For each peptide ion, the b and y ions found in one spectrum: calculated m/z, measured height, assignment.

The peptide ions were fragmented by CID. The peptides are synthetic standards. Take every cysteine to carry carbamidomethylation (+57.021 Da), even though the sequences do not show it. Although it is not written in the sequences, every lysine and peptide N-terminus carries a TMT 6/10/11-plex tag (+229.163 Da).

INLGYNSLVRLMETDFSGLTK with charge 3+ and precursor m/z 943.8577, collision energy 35
343.254,7 (b1)
376.276,12 (y1)
457.297,9 (b2)
477.323,11 (y2)
570.381,8 (b3)
590.407,4 (y3)
627.403,6 (b4)
647.429,13 (y4)
679.347,2 (y10++)
680.401,9 (b10++)
734.461,10 (y5)
735.889,5 (y11++)
736.943,2 (b11++)
790.466,6 (b5)
802.463,6 (b12++)
813.940,4 (y12++)
863.474,6 (y13++)
866.984,27 (b13++)
881.529,58 (y6)
904.509,7 (b6)
917.508,7 (b14++)
963.532,2 (y15++)
975.022,100 (b15++)
991.541,5 (b7)
996.556,6 (y7)
1020.553,4 (y16++)
1048.556,8 (b16++)
1092.072,8 (b17++)
1097.604,14 (y8)
1102.085,6 (y17++)
1104.625,5 (b8)
1120.583,10 (b18++)
1130.596,20 (y18++)
1177.125,4 (b19++)
1187.138,4 (y19++)
1203.693,5 (b9)
1226.647,5 (y9)
1227.649,11 (b20++)
1244.159,40 (y20++)
1357.687,4 (y10)
1359.795,3 (b10)
1470.771,4 (y11)
1472.879,3 (b11)
1732.962,2 (b13)

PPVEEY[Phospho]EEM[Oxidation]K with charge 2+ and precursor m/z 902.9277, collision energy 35
327.223,2 (b1)
376.276,57 (y1)
424.276,5 (b2)
523.344,100 (b3)
641.759,3 (y7++)
652.387,66 (b4)
691.293,7 (y8++)
739.820,7 (y9++)
781.429,43 (b5)
1024.459,33 (b6)
1153.502,47 (b7)
1282.544,66 (b8)
1381.580,5 (y8)
1429.580,20 (b9)
1478.632,30 (y9)

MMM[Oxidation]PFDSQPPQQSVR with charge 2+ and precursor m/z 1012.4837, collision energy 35
361.219,8 (y3)
492.251,15 (b2)
639.287,8 (b3)
811.442,54 (y7)
998.435,23 (b6)
1026.533,100 (y9)
1213.525,23 (b8)
1385.681,31 (y12)

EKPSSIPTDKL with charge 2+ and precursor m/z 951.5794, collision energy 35
359.213,5 (b1)
401.747,1 (y5++)
489.360,99 (y2)
494.297,4 (b5++)
550.839,3 (b6++)
604.387,6 (y3)
705.434,3 (y4)
707.403,19 (b9++)
716.471,55 (b2)
772.477,55 (y10++)
802.487,95 (y5)
813.523,2 (b3)
886.032,49 (b10++)
900.555,6 (b4)
915.571,11 (y6)
987.588,16 (b5)
1002.603,7 (y7)
1089.635,5 (y8)
1100.672,56 (b6)
1186.688,62 (y9)
1298.772,4 (b8)
1413.799,100 (b9)
1543.946,4 (y10)

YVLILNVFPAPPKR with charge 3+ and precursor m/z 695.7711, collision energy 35
315.218,4 (y3++)
363.745,8 (y4++)
393.234,13 (b1)
399.263,2 (y5++)
447.790,28 (y6++)
492.302,16 (b2)
521.324,27 (y7++)
532.377,5 (y2)
570.858,14 (y8++)
605.386,47 (b3)
627.880,14 (y9++)
629.430,9 (y3)
684.422,22 (y10++)
718.470,62 (b4)
726.482,26 (y4)
740.964,18 (y11++)
797.519,28 (y5)
831.554,32 (b5)
847.040,16 (y13++)
894.572,100 (y6)
945.597,35 (b6)
956.097,15 (b13++)
1041.641,19 (y7)
1044.666,19 (b7)
1140.709,4 (y8)
1191.734,9 (b8)
1254.752,4 (y9)
1359.824,1 (b10)
1367.836,2 (y10)

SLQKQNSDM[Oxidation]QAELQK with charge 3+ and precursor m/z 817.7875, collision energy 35
376.276,36 (y1)
504.334,14 (y2)
522.334,5 (b5++)
558.345,5 (b3)
579.356,9 (b6++)
617.418,23 (y3)
622.872,9 (b7++)
680.385,100 (b8++)
746.461,27 (y4)
753.903,9 (b9++)
853.451,9 (b11++)
915.603,5 (b4)
917.972,14 (b12++)
945.557,9 (y6)
947.509,5 (y12++)
974.514,14 (b13++)
1038.543,14 (b14++)
1092.592,14 (y7)

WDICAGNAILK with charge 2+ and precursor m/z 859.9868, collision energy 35
376.276,63 (y1)
416.250,14 (b1)
422.776,1 (y6++)
458.295,5 (y7++)
489.360,48 (y2)
531.276,100 (b2)
538.310,2 (y8++)
594.852,1 (y9++)
602.444,20 (y3)
644.361,28 (b3)
652.366,8 (y10++)
673.481,17 (y4)
787.524,17 (y5)
804.391,62 (b4)
844.545,35 (y6)
875.428,16 (b5)
915.582,22 (y7)
932.450,10 (b6)
1046.493,16 (b7)
1075.613,46 (y8)
1117.530,33 (b8)
1188.697,60 (y9)
1230.614,36 (b9)
1303.724,25 (y10)
1343.698,41 (b10)

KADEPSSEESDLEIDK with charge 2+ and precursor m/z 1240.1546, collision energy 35
376.276,19 (y1)
491.303,4 (y2)
587.428,14 (b1)
589.311,2 (y8++)
604.387,11 (y3)
658.465,8 (b2)
716.372,2 (b9++)
733.429,4 (y4)
759.888,2 (b10++)
773.492,100 (b3)
817.401,8 (b11++)
846.513,39 (y5)
873.944,8 (b12++)
902.535,19 (b4)
938.465,5 (b13++)
946.944,3 (y15++)
961.540,5 (y6)
1048.572,11 (y7)
1052.520,16 (b15++)
1086.620,3 (b6)
1173.652,3 (b7)
1177.615,14 (y8)
1302.694,7 (b8)
1306.658,3 (y9)
1393.690,3 (y10)
1431.737,11 (b9)
1480.722,2 (y11)
1518.769,2 (b10)
1577.774,27 (y12)
1633.796,41 (b11)
1706.817,26 (y13)
1746.880,4 (b12)
1821.844,3 (y14)
1875.922,9 (b13)
1892.881,5 (y15)
1989.006,5 (b14)

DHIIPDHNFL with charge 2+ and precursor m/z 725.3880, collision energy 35
345.197,7 (b1)
393.213,2 (y3)
482.256,5 (b2)
529.285,8 (b7++)
530.272,17 (y4)
586.307,56 (b8++)
595.340,21 (b3)
645.299,2 (y5)
659.841,88 (b9++)
708.424,100 (b4)
742.352,45 (y6)
805.477,1 (b5)
855.436,7 (y7)
920.504,18 (b6)
1057.563,5 (b7)
1105.579,6 (y9)

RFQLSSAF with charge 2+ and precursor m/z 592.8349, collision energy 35
237.123,5 (y2)
324.155,1 (y3)
386.271,5 (b1)
387.745,6 (b4++)
411.187,2 (y4)
431.261,13 (b5++)
474.777,82 (b6++)
510.295,100 (b7++)
524.271,1 (y5)
533.340,5 (b2)
661.398,6 (b3)
774.482,7 (b4)
861.514,7 (b5)
948.546,9 (b6)
1019.584,9 (b7)